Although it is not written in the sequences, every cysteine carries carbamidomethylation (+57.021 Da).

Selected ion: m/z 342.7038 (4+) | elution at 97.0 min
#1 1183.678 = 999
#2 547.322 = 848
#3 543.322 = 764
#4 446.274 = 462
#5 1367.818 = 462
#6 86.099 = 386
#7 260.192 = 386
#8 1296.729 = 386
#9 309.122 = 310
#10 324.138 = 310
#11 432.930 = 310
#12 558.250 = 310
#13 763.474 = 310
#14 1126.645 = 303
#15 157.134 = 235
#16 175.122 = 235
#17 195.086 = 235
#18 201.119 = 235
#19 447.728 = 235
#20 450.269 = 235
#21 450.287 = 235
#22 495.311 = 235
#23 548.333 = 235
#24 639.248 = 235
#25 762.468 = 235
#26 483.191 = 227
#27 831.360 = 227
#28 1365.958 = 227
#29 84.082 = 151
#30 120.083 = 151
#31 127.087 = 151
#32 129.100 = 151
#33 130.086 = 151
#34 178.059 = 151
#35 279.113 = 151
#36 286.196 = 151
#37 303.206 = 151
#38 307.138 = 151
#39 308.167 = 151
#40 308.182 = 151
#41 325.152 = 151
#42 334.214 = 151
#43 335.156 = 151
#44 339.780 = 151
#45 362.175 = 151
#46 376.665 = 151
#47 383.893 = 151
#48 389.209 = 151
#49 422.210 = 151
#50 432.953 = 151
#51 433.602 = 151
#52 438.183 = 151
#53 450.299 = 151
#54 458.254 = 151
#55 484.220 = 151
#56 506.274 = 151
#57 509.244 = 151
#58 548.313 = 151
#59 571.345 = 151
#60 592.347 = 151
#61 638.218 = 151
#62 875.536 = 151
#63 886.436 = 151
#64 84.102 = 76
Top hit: AIGHNISKPFKR
Assignment confidence: confident, 99%
Other possibilities: -
Modifications: none | Chemical formula: C62H102N20O15 | Error: +2.0 ppm | Protein: Aspartate--tRNA(Asp/Asn) ligase (aspS, A0ABD7CCE3) | Location: 258-269 | Measured neutral mass: 1366.786 Da
Fragment assignments:
* 84.082 = immonium K-17
* 86.099 = immonium L/I
* 120.083 = immonium F
* 157.134 = a2
* 175.122 = y1
* 286.196 = y2-17
* 303.206 = y2
* 432.930 = y11^3
* 450.287 = y3
* 495.311 = y8^2
* 547.322 = y4
* 548.333 = y4 M+1
* 592.347 = y10^2
* 762.468 = y6
* 875.536 = y7
* 1126.645 = y9
* 1183.678 = y10
* 1296.729 = y11
* 1367.818 = precursor

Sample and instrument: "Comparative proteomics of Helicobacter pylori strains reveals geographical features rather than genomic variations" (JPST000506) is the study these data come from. Sample details: organism: Helicobacter pylori. Proteins were subjected to digestion with trypsin.